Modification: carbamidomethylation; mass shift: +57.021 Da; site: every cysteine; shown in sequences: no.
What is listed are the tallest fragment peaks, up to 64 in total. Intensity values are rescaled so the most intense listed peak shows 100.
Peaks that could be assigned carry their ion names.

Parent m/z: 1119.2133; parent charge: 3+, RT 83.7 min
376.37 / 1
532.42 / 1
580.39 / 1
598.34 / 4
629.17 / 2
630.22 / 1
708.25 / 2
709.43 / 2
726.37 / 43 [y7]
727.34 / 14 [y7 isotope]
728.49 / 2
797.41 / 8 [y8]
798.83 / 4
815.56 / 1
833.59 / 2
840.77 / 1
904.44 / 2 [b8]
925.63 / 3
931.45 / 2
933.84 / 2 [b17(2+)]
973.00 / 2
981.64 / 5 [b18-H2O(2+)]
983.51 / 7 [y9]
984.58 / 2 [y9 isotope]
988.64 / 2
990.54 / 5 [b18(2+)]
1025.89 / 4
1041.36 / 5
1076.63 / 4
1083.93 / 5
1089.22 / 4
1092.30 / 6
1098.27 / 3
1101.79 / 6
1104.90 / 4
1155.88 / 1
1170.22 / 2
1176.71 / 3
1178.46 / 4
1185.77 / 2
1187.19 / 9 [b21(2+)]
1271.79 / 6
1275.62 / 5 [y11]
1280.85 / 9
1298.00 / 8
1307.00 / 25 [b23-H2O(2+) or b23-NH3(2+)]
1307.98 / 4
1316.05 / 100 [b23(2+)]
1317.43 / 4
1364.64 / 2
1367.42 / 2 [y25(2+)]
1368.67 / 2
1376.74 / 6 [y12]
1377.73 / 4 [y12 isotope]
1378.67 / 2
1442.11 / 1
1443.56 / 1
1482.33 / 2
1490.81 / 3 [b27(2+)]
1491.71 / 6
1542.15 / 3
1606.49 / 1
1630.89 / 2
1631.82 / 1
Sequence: M[Oxidation]IM[Oxidation]TNPIATGKDPTFDTITYEWAPPGVTQK
ID confidence: probable, 90%
Next best: -
Calculated monoisotopic mass: 3354.6152 Da
Matched intensity: 63%
Bond coverage: 9 of 29
Residues whose order the peaks leave open: M1-N5, P6-A8, T9-T17, Y20-E21, P24-V27, T28-K30

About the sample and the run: Proteolysis: trypsin. The fragment scans are low resolution (about ±0.5 m/z).